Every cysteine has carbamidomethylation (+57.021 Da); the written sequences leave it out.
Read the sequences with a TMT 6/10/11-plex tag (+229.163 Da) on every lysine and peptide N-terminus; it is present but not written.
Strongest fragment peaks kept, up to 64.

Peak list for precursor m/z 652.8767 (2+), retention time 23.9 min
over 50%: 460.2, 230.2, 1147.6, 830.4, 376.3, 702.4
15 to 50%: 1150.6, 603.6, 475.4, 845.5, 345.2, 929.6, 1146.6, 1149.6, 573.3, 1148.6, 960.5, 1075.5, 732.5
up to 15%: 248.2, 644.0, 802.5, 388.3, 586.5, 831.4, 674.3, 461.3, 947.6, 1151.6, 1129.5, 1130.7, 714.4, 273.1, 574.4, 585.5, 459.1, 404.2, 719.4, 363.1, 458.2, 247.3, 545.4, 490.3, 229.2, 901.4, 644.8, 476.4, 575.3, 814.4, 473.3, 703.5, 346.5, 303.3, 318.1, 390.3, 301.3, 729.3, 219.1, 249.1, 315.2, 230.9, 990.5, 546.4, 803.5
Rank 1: DDIEQVK
Posterior probability: 99%
Formula: C51[13C]8H99N11[15N]2O19 | Calculated monoisotopic mass: 1303.7389 Da | Share of listed intensity explained: 54% | Bond coverage: 6 of 6 | Source protein: Integrin beta-3 (Itgb3, O54890) | Residues: 662-668 | Taxon: Mus musculus
Peak identities: 345.2 (b(1)) | 376.3 (y(1)) | 458.2 (y(2)-NH3) | 460.2 (b(2)) | 461.3 (b(2) isotope) | 475.4 (y(2)) | 476.4 (y(2) isotope) | 545.4 (a(3)) | 573.3 (b(3)) | 574.4 (b(3) isotope) | 586.5 (y(3)-NH3) | 603.6 (y(3)) | 644.0 (precursor-H2O++) | 702.4 (b(4)) | 703.5 (b(4) isotope) | 714.4 (y(4)-H2O) | 732.5 (y(4)) | 830.4 (b(5)) | 831.4 (b(5) isotope) | 845.5 (y(5)) | 929.6 (b(6)) | 960.5 (y(6))

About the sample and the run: Taxon: Mus musculus. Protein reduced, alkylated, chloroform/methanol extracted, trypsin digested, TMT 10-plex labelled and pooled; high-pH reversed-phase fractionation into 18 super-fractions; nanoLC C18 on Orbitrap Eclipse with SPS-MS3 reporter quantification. For digestion, trypsin was used. Which instrument? Orbitrap Eclipse. Fragment masses are of low resolution, good to about 0.5 m/z.